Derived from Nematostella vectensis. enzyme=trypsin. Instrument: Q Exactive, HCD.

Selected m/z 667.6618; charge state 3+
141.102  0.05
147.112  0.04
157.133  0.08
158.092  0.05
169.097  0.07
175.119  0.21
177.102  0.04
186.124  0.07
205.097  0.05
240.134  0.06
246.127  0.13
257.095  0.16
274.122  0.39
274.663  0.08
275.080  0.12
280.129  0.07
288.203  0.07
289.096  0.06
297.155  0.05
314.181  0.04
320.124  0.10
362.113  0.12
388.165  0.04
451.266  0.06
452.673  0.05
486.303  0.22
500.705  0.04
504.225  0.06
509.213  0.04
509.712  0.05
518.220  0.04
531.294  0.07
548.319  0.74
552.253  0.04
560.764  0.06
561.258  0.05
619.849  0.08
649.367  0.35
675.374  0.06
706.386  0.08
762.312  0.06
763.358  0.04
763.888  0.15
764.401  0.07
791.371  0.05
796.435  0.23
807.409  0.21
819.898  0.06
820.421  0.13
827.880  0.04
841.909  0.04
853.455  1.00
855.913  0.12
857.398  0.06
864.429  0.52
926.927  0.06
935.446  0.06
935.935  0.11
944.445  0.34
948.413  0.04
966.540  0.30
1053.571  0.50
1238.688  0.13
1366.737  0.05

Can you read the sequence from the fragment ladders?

In neutral form, the 3+ precursor at m/z 667.6618 has a mass of 1999.964 Da.

From a start of water plus a proton (19.018), the y ions read from the C-terminal end:
y1 175.119: +156.101 = R
y2 288.203: +113.084 = L/I
y3 451.266: +163.063 = Y
y4 548.319: +97.053 = P
y5 649.367: +101.048 = T
y6 796.435: +147.068 = F
y7 853.455: +57.020 = G
y8 966.540: +113.085 = L/I
y9 1053.571: +87.031 = S
y10 1238.688: +185.117 = K(+57.02)
y11 1366.737: +128.049 = Q
Final y -> MH+: 634.23 = a gap of unknown composition

The b series goes from the N-terminus, and its starting value is a proton (1.007):
b2 274.122: +273.115 = a mass that would fit C(+57.02) + L/I, or S + W
b3 388.165: +114.043 = N

b 388.165 plus y 1366.737 differs from the neutral mass plus two protons by 247.08 = a mass that would fit C(+57.02) + S

These singly charged ions give only part of the sequence: {273.115}N{247.08}QK[Carbamidomethyl]SLGFTPYLR. L = Leu or Ile.

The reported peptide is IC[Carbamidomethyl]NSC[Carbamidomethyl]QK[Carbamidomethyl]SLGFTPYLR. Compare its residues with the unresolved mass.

273.115 Da is IC[Carbamidomethyl], whose residues add up to 273.115.
247.08 Da is SC[Carbamidomethyl], whose residues add up to 247.063.
The peptide's calculated mass is 1999.961 Da.

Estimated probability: 90%
Peak labels: 853.46: y7+, 548.32: y4+, 864.43: y14++, 1053.57: y9+, 274.12: b2+, 649.37: y5+, 944.45: y15++, 966.54: y8+, 796.44: y6+, 175.12: y1+, 807.41: y13++, 763.89: y12++, 246.13: a2+, 1238.69: y10+, 855.91: y14-NH3++, 275.08: int. C[Carbamidomethyl]N, 362.11: int. C[Carbamidomethyl]NS, 935.94: y15-NH3++, 619.85: y10++, 274.66: y4++, 531.29: y4-NH3+, 288.20: y2+, 857.40: b14++, 289.10: int. C[Carbamidomethyl]Q, 451.27: y3+, 935.45: y15-H2O++, 158.09: y1-NH3+, 205.10: int. GF, 1366.74: y11+, 509.71: b8-NH3++, 509.21: b8-H2O++, 388.17: b3+, 314.18: int. QK[Carbamidomethyl], 177.10: int. GF-CO, 518.22: b8++